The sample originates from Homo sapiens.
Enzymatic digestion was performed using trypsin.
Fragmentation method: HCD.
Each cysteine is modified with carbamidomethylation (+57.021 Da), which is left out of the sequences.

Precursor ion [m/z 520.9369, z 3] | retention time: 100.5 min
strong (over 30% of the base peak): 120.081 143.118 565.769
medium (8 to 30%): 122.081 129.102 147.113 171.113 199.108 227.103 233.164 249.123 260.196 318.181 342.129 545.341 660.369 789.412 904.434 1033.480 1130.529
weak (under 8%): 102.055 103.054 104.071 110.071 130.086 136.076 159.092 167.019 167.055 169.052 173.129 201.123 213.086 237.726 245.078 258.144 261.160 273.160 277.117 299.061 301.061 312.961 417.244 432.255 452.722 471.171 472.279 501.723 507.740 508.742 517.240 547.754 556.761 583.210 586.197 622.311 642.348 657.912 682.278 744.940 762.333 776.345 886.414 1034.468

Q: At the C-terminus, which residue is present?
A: Lysine [K].

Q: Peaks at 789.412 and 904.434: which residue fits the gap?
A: The spacing of 115.022 matches aspartate (D), whose residue mass is 115.027.

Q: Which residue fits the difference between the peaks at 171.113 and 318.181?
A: The gap equals 147.068 and corresponds to phenylalanine (F), which has a residue mass of 147.068.

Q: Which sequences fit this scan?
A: GLFLPEDEN[+0.9840]LREK - 99%

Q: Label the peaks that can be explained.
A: 120.081 (immonium F) | 565.769 (y9^2) | 143.118 (a2) | 545.341 (y4) | 233.164 (internal LF-28) | 904.434 (y7) | 199.108 (internal PE-28) | 129.102 (y1-18) | 318.181 (b3) | 147.113 (y1) | 227.103 (internal PE) | 1130.529 (y9) | 660.369 (y5) | 1033.480 (y8) | 171.113 (b2) | 342.129 (internal PED) | 789.412 (y6) | 130.086 (y1-17) | 261.160 (internal LF) | 102.055 (immonium E) | 622.311 (y10^2) | 586.197 (internal PEDEN[+0.9840]) | 556.761 (y9-18^2) | 517.240 (y8^2) | 432.255 (y3) | 471.171 (internal PEDE) | 452.722 (y7^2) | 258.144 (y2-18) | 245.078 (internal ED)

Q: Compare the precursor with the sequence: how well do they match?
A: Calculated m/z: 520.9350; error: +3.7 ppm.